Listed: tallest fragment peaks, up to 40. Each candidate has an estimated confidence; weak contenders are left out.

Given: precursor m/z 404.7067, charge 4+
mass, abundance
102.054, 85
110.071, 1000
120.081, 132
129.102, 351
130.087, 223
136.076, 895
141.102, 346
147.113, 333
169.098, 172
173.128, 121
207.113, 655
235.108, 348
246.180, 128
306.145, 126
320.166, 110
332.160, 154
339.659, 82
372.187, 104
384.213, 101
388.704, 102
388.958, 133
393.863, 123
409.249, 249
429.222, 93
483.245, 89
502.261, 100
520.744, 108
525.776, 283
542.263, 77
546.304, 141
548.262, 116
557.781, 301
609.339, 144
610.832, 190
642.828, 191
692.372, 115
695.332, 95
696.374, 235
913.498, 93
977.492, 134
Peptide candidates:
* PAYAVHGNM[Oxidation]LHYVK, very high
Modified residues: oxidation on M9
Formula: C74H110N20O19S
Calculated mass: 1614.7977 Da
Cleavages seen: 8 of 13
Precursor neutral mass: 1614.798 Da
Ions assigned: Imm-H 110.071; Imm-Y 136.076; int AY-CO 207.113; y1-H2O 129.102; int AY 235.108; a2 141.102; y1 147.113; y9 2+ 557.781; y9-CH4SO 2+ 525.776; y3 409.249; y1-NH3 130.087; y11 2+ 642.828; y11-CH4SO 2+ 610.832; b2 169.098; b3 332.160; y4 546.304; y8 977.492; p-CH4SO 4+ M+1 388.958; y2 246.180; int AYA 306.145; b6 2+ 320.166; y9 3+ 372.187; p-CH4SO 4+ 388.704; b5 502.261; y12 3+ 483.245

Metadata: The analysed material came from Homo sapiens. Digested with trypsin. Fragmentation was carried out by HCD.